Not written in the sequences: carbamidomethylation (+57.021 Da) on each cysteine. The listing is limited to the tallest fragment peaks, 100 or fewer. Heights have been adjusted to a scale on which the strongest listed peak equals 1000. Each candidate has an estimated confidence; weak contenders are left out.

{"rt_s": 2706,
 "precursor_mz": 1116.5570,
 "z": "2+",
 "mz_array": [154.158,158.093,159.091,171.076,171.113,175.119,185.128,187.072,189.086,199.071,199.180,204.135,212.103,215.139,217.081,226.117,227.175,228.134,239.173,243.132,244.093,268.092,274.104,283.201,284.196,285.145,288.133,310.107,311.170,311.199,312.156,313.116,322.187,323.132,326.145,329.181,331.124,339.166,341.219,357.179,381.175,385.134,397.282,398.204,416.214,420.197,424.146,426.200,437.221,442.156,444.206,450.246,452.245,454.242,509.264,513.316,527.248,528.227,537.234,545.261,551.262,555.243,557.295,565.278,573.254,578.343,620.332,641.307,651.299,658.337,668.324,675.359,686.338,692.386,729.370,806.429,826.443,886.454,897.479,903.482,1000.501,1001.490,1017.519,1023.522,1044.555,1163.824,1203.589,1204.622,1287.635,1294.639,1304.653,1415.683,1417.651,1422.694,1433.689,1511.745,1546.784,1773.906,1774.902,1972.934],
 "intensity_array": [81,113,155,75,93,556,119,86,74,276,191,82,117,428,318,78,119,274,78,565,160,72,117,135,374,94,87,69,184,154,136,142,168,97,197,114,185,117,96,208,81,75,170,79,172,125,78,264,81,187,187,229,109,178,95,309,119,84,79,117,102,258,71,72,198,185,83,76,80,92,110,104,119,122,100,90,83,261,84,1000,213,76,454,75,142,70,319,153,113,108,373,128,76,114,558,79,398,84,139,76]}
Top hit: IESEGGLIETWNPNNKQFR
P(correct): 0.99
Formula: C98H150N28O32
Calculated monoisotopic mass: 2231.0971 Da
Backbone bonds with an ion: 15 of 18
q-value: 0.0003
Observed mass: 2231.099 Da
What each peak is: 175.12 (y1), 322.19 (y2), 450.25 (y3), 578.34 (y4), 692.39 (y5), 806.43 (y6), 903.48 (y7), 1017.52 (y8), 1203.59 (y9), 1304.65 (y10), 1433.69 (y11), 1546.78 (y12), 1773.91 (y15), 243.13 (b2), 573.25 (b6), 686.34 (b7), 158.09 (y1-17), 675.36 (y5-17), 886.45 (y7-17), 1000.50 (y8-17), 1287.64 (y10-17), 1415.68 (y11-18), 1972.93 (y17-17), 312.16 (b3-18), 555.24 (b6-18), 668.32 (b7-18), 215.14 (a2), 545.26 (a6), 658.34 (a7), 171.11 (int(GL)), 187.07 (int(EG)), 189.09 (int(ES-28)), 199.07 (int(ES-18)), 199.18 (int(LI-28)), 212.10 (int(NP)), 217.08 (int(ES)), 227.18 (int(LI)), 228.13 (int(GGL)), 244.09 (int(EGG)), 274.10 (int(SEG)), 284.20 (int(GLI)), 288.13 (int(TW)), 326.15 (int(NPN)), 331.12 (int(SEGG)), 341.22 (int(GGLI)), 357.18 (int(EGGL)), 454.24 (int(PNNK)), 729.37 (int(PNNKQF)), 159.09 (imm. W), 1774.90 (y15 13C)

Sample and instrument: enzyme=trypsin. Fragmentation was done with HCD.